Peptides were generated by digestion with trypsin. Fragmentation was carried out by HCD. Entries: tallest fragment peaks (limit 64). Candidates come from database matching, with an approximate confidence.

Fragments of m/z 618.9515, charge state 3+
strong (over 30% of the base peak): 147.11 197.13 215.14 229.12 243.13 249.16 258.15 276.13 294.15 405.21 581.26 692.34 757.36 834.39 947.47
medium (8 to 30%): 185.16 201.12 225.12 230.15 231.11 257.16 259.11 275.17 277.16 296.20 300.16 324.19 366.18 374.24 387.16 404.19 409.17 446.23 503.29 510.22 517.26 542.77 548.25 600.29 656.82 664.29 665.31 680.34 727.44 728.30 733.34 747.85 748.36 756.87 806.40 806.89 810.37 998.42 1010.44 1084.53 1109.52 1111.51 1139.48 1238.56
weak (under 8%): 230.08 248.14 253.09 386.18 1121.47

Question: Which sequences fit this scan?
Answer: YIQFQIGNYM(+15.99)ATDM(+15.99)K
Conf.: 99%

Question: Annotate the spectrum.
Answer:
y1: 147.11
y2-CH4SO: 230.15
a2: 249.16
b2: 277.16
y2: 294.15
int. QFQ: 404.19
b3: 405.21
y3: 409.17
y4-CH4SO: 446.23
y4: 510.22
y5-CH4SO: 517.26
y5: 581.26
y6-CH4SO: 664.29
b5: 680.34
y6: 728.30
b8-NH3: 947.47
y9-CH4SO: 998.42
y10-CH4SO: 1111.51
Another precursor seems to contribute: ELVEALDHLTDDEVQK, charge 3, m/z 618.64; its peaks: b2 243.13, y2 275.17, y3 374.24, y4 503.29, y6 733.34, y7 834.39, y9 1084.53